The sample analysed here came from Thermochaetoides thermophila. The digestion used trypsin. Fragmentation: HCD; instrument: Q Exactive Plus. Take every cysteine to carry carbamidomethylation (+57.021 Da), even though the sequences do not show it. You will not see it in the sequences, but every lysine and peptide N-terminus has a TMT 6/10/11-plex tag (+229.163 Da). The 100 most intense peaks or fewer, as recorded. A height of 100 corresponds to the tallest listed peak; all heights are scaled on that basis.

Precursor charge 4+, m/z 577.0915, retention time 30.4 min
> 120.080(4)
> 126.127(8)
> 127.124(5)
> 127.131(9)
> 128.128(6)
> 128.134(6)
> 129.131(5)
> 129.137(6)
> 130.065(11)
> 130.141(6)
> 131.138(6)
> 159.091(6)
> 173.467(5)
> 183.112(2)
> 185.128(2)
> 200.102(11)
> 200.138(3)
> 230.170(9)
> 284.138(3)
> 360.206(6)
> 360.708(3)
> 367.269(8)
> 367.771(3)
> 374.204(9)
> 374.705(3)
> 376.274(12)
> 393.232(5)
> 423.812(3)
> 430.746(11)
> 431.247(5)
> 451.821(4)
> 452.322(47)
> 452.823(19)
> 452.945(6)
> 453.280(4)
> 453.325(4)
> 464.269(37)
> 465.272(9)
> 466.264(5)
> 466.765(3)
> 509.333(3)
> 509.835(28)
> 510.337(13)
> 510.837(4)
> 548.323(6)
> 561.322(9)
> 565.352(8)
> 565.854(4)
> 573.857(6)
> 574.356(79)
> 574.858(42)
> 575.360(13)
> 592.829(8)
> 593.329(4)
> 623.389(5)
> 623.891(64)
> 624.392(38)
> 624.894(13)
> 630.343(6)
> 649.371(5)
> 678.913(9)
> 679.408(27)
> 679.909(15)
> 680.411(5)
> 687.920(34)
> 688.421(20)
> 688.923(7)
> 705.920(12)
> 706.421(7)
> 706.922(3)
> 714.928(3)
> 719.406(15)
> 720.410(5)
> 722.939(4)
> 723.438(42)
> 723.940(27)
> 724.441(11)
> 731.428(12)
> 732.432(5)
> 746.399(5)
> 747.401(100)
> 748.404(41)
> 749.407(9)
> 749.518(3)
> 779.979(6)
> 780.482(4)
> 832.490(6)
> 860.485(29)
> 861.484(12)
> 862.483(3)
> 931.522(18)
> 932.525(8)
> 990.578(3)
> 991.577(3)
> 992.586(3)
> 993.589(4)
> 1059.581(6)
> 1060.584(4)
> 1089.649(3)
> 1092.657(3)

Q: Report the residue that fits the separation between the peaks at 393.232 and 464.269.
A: Subtraction gives 71.037, which matches the residue mass of alanine (A) (71.037).

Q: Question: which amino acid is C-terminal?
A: Lysine, i.e. K.

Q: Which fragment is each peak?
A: 376.274 = y1 +K, 367.269 = y2^2+ +K, 423.812 = y3^2+ +I, 452.322 = y4^2+ +G, 509.835 = y5^2+ +D, 574.356 = y6^2+ +E, 623.891 = y7^2+ +V, 687.920 = y8^2+ +Q, 723.438 = y9^2+ +A, 779.979 = y10^2+ +L, 393.232 = b1 +Y, 464.269 = b2 +A, 561.322 = b3 +P, 747.401 = b4 +W, 860.485 = b5 +L, 931.522 = b6 +A, 1059.581 = b7 +Q, 565.352 = y6-H2O^2+, 678.913 = y8-H2O^2+, 679.408 = y8-NH3^2+, 714.928 = y9-NH3^2+, 719.406 = a4, 832.490 = a5, 185.128 = int. LA, 200.102 = int. AQ, 284.138 = int. PW, 159.091 = W immonium, 230.170 = intact tag, 126.127 = tag reporter, 127.124 = tag reporter, 127.131 = tag reporter, 128.128 = tag reporter, 128.134 = tag reporter, 129.131 = tag reporter, 129.137 = tag reporter, 130.141 = tag reporter, 131.138 = tag reporter, 367.771 = y2^2+ isotope, 452.823 = y4^2+ isotope, 453.325 = y4^2+ 2nd isotope, 465.272 = b2 isotope, 510.337 = y5^2+ isotope, 510.837 = y5^2+ 2nd isotope, 565.854 = y6-H2O^2+ isotope, 574.858 = y6^2+ isotope, 575.360 = y6^2+ 2nd isotope, 624.392 = y7^2+ isotope, 624.894 = y7^2+ 2nd isotope, 679.909 = y8-NH3^2+ isotope, 680.411 = y8-NH3^2+ 2nd isotope, 688.421 = y8^2+ isotope, 688.923 = y8^2+ 2nd isotope, 720.410 = a4 isotope, 723.940 = y9^2+ isotope, 724.441 = y9^2+ 2nd isotope, 748.404 = b4 isotope, 749.407 = b4 2nd isotope, 780.482 = y10^2+ isotope, 861.484 = b5 isotope, 862.483 = b5 2nd isotope, 932.525 = b6 isotope, 1060.584 = b7 isotope

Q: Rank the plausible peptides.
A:
#1 YAPWLAQVEDGIKK | firm

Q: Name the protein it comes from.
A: Putative sequence-specific DNA binding protein (CTHT_0052830, G0SDS6, Chaetomium thermophilum), residues 56 to 69.

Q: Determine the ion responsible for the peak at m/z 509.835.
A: You are looking at y5^2+ at m/z 509.835, which corresponds to the last 5 residues (DGIKK), charge 2+.